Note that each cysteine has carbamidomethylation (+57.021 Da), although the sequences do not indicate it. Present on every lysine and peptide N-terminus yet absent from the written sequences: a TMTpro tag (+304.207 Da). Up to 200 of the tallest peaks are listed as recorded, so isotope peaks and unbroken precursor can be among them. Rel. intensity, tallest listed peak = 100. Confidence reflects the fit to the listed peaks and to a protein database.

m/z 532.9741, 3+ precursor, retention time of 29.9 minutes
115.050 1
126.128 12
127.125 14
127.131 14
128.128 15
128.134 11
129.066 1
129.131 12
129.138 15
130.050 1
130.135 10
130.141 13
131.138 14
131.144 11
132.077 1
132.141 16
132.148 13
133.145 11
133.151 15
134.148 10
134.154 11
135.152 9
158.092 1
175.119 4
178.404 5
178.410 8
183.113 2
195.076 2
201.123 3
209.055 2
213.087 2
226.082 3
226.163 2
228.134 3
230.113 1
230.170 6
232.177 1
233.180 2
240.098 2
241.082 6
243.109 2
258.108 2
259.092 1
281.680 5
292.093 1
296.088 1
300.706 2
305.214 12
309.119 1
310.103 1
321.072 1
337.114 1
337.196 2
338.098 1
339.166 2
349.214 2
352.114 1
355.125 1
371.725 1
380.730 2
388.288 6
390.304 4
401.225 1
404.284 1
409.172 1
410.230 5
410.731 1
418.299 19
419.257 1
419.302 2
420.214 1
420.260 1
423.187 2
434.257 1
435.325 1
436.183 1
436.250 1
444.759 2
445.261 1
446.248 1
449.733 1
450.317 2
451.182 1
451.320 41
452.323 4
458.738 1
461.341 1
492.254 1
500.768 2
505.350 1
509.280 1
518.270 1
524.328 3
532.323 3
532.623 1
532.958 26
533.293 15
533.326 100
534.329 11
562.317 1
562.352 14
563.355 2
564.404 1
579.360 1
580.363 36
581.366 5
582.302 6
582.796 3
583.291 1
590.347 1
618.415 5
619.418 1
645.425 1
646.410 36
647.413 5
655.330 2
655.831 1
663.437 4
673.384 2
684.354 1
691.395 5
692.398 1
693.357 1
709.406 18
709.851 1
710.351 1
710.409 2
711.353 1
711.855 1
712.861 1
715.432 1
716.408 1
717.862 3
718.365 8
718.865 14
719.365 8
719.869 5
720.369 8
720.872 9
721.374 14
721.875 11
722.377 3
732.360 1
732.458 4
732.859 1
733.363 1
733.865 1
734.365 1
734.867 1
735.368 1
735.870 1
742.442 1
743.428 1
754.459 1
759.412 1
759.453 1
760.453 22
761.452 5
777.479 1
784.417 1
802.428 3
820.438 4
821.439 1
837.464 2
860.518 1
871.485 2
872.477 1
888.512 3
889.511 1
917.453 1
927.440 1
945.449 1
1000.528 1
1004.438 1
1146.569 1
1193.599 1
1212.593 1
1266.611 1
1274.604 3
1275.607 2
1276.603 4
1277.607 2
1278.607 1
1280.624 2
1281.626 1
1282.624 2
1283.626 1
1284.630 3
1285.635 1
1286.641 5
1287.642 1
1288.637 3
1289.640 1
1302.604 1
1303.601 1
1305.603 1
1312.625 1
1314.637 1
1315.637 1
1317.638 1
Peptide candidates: {"LDLNQEEK": "99%"}
Modifications: only the fixed ones
Chemical formula: C57[13C]14H119N13[15N]4O23
Precursor mass error: -0.7 ppm
Protein match: DNA repair protein XRCC1 (XRCC1, P18887)
Species: Homo sapiens
Order not shown by the fragments: D2-L3
Assigned peaks: y1 at 451.320; y1^2 at 226.163; y2 at 580.363; y3 at 709.406; y4 at 837.464; b1 at 418.299; b3 at 646.410; b4 at 760.453; b5 at 888.512; y2-18 at 562.352; y2-18^2 at 281.680; y3-18 at 691.395; y4-17 at 820.438; y4-18^2 at 410.230; b4-18 at 742.442; b4-17 at 743.428; b5-17 at 871.485; b6-17 at 1000.528; a1 at 390.304; a3 at 618.415; a4 at 732.458; a5 at 860.518; int. LN at 228.134; int. QE-28 at 230.113; int. QE-18 at 240.098; int. EE-18 at 241.082; int. NQ at 243.109; int. QE at 258.108; int. EE at 259.092; cleaved tag at 305.214; reporter ion at 126.128; reporter ion at 127.125; reporter ion at 127.131; reporter ion at 128.128; reporter ion at 128.134; reporter ion at 129.131; reporter ion at 129.138; reporter ion at 130.135; reporter ion at 130.141; reporter ion at 131.138; reporter ion at 131.144; reporter ion at 132.141; reporter ion at 132.148; reporter ion at 133.145; reporter ion at 133.151; reporter ion at 134.148; reporter ion at 134.154; reporter ion at 135.152; y4-18^2 iso1 at 410.731; b1 iso1 at 419.302; y1 iso1 at 452.323; y2-18 iso1 at 563.355; y2 iso1 at 581.366; a3 iso1 at 619.418; b3 iso1 at 647.413; y3-18 iso1 at 692.398; y3 iso1 at 710.409; b4 iso1 at 761.452; y4-17 iso1 at 821.439; b5 iso1 at 889.511

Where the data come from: The sample derives from Homo sapiens. Digested with trypsin. The spectra come from Orbitrap Fusion Lumos, and fragmentation was by HCD.